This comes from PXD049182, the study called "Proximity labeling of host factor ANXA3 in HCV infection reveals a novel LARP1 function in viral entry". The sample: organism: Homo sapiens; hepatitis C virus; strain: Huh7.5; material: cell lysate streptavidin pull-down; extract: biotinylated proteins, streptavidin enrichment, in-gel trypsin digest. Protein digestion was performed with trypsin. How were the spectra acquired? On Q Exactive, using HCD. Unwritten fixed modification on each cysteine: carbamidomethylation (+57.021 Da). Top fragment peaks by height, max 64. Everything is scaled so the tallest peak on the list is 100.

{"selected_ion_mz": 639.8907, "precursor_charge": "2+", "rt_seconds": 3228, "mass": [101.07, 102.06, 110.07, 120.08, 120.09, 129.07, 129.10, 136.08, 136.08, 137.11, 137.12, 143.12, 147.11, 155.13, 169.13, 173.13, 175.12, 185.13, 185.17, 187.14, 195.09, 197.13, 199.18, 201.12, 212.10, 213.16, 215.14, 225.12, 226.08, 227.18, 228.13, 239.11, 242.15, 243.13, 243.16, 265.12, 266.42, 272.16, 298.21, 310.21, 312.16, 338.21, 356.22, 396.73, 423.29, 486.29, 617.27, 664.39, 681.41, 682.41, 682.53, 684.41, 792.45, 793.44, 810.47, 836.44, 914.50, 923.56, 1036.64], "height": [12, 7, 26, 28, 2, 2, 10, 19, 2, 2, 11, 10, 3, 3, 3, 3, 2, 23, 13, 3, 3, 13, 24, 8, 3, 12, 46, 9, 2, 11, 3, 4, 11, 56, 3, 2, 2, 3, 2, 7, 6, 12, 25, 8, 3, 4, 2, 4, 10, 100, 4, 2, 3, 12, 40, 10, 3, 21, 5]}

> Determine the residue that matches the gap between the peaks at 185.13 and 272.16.
Taking the difference yields 87.03, in agreement with serine (S), residue mass 87.03.

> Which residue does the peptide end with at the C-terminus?
R = arginine.

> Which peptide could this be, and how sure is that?
ELLLQPVTISR[Label:13C(6)15N(4)]
Assignment confidence: almost certain, 99%
Could also be: none

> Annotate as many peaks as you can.
y_1 = 185.13, y_2 = 272.16, y_4 = 486.29, y_6 = 682.41, y_7 = 810.47, y_8 = 923.56, y_9 = 1036.64, b_2 = 243.13, b_3 = 356.22, y_7-H2O = 792.45, y_7-NH3 = 793.44, y_7-H2O++ = 396.73, b_2-H2O = 225.12, b_3-H2O = 338.21, a_1 = 102.06, a_2 = 215.14, int. PV-CO = 169.13, int. VT-CO = 173.13, int. PV = 197.13, int. LL-CO = 199.18, int. VT = 201.12, int. LL = 227.18, int. LQ = 242.15, Imm-Q = 101.07

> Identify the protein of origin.
Actin-related protein 2/3 complex subunit 4 (ARPC4, P59998, Homo sapiens), residues 45 to 55.

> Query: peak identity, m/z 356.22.
For m/z 356.22, the assignment is b_3: the first 3 residues (ELL), charge 1+.